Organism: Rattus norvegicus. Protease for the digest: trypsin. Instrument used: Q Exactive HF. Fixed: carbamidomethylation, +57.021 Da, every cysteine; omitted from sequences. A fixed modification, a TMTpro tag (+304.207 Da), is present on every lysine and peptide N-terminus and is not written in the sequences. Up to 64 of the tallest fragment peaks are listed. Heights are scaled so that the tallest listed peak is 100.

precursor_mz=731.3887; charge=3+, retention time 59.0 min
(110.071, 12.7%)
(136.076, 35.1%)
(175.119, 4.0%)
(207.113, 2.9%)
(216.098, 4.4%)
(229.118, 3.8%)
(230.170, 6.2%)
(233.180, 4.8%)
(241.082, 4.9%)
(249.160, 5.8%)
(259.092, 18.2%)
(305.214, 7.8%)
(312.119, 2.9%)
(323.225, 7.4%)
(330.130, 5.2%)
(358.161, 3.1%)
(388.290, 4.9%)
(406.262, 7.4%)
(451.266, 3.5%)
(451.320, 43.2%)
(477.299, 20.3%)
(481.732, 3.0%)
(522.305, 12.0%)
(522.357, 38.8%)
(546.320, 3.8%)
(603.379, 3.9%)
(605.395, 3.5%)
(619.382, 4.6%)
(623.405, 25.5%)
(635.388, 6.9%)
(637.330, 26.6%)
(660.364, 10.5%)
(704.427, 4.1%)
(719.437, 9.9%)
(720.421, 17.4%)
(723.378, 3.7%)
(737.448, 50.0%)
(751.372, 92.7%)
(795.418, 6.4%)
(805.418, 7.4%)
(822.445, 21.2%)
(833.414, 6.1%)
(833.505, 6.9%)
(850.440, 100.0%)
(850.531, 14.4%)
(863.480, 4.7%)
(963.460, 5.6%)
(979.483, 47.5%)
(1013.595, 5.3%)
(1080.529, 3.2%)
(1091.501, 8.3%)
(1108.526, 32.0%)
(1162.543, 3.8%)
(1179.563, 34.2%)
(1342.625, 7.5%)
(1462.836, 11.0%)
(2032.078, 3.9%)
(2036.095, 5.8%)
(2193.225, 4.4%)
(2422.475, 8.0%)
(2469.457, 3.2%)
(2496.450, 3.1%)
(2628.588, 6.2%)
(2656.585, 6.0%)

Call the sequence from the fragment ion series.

In neutral form, the 3+ precursor at m/z 731.3887 has a mass of 2191.144 Da.

y ladder, read from the C-terminal end, beginning with water plus a proton (19.018):
y1 451.320: +432.302 = K(+304.21)
y2 522.357: +71.037 = A
y3 623.405: +101.048 = T
y4 737.448: +114.043 = N
y5 850.531: +113.083 = L/I
y6 1013.595: +163.064 = Y
Mass difference, last y ion to MH+: 1178.56 = a gap, left open

The b series goes from the N-terminus, and its starting value is a proton (1.007):
b1 406.262: +405.255 = T with the terminal +304.21
b2 477.299: +71.037 = A
b3 637.330: +160.031 = C(+57.02)
b4 751.372: +114.042 = N
b5 850.440: +99.068 = V
b6 979.483: +129.043 = E
b7 1108.526: +129.043 = E
b8 1179.563: +71.037 = A
b9 1342.625: +163.062 = Y

The matched peptide is TACNVEEAYINTAK, calculated mass 2191.144 Da. Telling L from I takes more than these masses.

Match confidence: very strong
Marked peaks:
ion	m/z
immonium Y	136.08
int NT	216.10
int VE	229.12
int EE-H2O	241.08
int EE	259.09
tag ion	305.21
int EEA-H2O	312.12
int EEA	330.13
int VEE	358.16
b1	406.26
y1	451.32
b2	477.30
y2	522.36
y3-H2O	605.40
y3	623.41
b3	637.33
y4-H2O	719.44
y4-NH3	720.42
a4	723.38
y4	737.45
b4	751.37
a5	822.45
b5-NH3	833.41
y5-NH3	833.51
b5	850.44
y5	850.53
b6	979.48
y6	1013.60
a7	1080.53
b7-NH3	1091.50
b7	1108.53
b8-NH3	1162.54
b8	1179.56
b9	1342.63